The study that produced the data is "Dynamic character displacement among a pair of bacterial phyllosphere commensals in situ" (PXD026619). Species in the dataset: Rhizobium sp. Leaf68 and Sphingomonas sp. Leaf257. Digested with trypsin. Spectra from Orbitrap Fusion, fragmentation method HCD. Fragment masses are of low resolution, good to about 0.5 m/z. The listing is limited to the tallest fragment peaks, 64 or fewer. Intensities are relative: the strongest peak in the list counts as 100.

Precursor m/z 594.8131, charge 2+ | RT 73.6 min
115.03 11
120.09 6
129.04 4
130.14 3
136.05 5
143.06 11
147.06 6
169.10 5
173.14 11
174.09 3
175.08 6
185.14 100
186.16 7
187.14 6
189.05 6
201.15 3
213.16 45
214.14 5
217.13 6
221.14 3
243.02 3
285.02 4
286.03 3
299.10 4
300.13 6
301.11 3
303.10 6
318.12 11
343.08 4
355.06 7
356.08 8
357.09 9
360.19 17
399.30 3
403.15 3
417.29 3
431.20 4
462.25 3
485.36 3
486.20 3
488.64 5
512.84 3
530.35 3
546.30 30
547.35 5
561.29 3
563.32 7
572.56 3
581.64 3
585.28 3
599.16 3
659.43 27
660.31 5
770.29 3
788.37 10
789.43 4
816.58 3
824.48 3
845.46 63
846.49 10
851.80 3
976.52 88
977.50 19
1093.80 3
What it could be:
1. VIMGELWGQR (almost certain)
Formula: C53H85N15O14S
Monoisotopic mass: 1187.6121 Da
Share of listed intensity explained: 66%
Bond coverage: 8 of 9
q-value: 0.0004
Stretches of unproven order: V1-I2
Peaks accounted for: a2 at 185.14; y8 at 976.52; y7 at 845.46; b2 at 213.16; y4 at 546.30; y5 at 659.43; y8 iso1 at 977.50; y3 at 360.19; y7 iso1 at 846.49; y6 at 788.37; y1 at 175.08; y2 at 303.10; y5 iso1 at 660.31; y4 iso1 at 547.35; y6 iso1 at 789.43; b5 at 530.35